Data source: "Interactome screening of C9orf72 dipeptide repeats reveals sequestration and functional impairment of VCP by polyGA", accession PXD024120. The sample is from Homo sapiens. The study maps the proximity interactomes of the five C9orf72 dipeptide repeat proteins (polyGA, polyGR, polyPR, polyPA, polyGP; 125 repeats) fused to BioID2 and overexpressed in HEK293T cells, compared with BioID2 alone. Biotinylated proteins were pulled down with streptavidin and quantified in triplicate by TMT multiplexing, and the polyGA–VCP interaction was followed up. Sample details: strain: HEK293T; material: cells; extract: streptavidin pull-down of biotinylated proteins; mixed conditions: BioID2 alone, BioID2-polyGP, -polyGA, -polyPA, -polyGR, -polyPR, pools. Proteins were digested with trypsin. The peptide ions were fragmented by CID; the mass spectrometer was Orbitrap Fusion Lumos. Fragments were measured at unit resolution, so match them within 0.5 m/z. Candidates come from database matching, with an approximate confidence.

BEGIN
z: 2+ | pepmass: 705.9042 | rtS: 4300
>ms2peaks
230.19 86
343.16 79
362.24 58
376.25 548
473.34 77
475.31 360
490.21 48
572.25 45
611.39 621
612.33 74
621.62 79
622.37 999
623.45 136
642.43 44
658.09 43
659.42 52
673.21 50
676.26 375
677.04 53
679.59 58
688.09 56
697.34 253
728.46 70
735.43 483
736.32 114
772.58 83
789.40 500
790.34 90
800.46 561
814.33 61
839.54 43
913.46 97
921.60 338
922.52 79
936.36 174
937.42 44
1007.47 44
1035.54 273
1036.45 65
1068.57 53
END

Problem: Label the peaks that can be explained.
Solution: 376.25 is y1, 475.31 is y2, 622.37 is y3, 735.43 is y4, 921.60 is y5, 362.24 is b3, 490.21 is b4, 676.26 is b5, 789.40 is b6, 936.36 is b7, 1035.54 is b8, 1007.47 is a8, 623.45 is y3 isotope, 736.32 is y4 isotope, 790.34 is b6 isotope, 922.52 is y5 isotope, 937.42 is b7 isotope, 1036.45 is b8 isotope

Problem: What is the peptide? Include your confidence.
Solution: FDVQWIFVK[TMT6plex] [0.99]

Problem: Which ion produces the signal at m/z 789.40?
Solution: The signal at m/z 789.40 is annotated b6: the first 6 residues (FDVQWI), charge 1+.

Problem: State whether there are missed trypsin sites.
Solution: Zero missed sites.

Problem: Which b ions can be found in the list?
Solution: b3, b4, b5, b6, b7 and b8.